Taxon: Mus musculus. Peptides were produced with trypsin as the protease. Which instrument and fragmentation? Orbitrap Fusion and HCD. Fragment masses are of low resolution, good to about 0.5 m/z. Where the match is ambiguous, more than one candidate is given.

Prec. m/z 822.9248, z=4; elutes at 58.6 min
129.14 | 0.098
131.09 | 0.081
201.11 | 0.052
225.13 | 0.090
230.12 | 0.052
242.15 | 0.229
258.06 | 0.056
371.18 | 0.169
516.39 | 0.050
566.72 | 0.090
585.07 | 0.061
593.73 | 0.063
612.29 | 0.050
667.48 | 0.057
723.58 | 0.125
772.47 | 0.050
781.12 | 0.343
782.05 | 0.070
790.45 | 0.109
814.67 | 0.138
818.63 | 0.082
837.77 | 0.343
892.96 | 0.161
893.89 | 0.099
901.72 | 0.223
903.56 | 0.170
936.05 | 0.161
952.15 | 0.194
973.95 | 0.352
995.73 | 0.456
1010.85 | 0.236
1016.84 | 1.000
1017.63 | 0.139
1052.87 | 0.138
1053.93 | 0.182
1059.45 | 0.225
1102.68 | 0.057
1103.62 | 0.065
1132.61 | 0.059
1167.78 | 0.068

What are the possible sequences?
IQELQSEKETLSTQLDLAETKAESEQLAR
How sure: 0.99

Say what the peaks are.
903.56	y8
516.39	y9++ +K
1132.61	y10 +T
566.72	y10++
723.58	y13++ +LAE
781.12	y14++ +D
837.77	y15++ +L
901.72	y16++ +Q
952.15	y17++ +T
995.73	y18++ +S
1102.68	y20++ +TL
936.05	y25+++
973.95	y26+++ +L
1016.84	y27+++ +E
1059.45	y28+++ +Q
242.15	b2 +IQ
371.18	b3 +E
612.29	b5 +LQ
593.73	b10++
225.13	b2-NH3
1010.85	y27-H2O+++ or y27-NH3+++
818.63	prec-H2O++++

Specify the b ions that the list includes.
b2, b3, b5 and b10.

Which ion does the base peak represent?
The peak at m/z 1016.84 is y27+++: the last 27 residues (ELQSEKETLSTQLDLAETKAESEQLAR), charge 3+.

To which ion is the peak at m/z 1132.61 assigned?
m/z 1132.61 is identified as y10, representing the last 10 residues (TKAESEQLAR), charge 1+.

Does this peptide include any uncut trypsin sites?
n = 2; after K8 and K21.